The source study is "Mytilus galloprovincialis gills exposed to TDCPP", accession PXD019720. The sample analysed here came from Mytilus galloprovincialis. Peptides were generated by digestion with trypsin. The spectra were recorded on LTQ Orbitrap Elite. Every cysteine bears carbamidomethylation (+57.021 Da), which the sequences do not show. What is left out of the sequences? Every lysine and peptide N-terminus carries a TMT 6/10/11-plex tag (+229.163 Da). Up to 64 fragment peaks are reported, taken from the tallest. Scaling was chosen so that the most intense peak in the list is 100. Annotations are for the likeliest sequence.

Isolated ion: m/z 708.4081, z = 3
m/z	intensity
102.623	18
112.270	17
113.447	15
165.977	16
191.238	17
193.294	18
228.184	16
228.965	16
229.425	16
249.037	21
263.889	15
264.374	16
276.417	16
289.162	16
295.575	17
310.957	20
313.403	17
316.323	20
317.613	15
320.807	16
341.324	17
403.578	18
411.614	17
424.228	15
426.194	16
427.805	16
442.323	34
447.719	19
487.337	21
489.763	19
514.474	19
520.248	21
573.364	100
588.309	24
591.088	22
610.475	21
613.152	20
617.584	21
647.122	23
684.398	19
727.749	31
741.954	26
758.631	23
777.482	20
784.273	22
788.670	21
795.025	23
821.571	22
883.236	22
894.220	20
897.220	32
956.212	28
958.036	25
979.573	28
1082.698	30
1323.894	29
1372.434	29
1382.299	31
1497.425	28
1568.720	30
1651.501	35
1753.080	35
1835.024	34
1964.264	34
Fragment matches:
289.162 y2+ +NR
588.309 y5+ +ALD
442.323 b2+ +VL
573.364 b3+ +M
ID: VLMPPAGSLLDVLALDNR
How sure: 0.60
Not ruled out: none of these (0.40)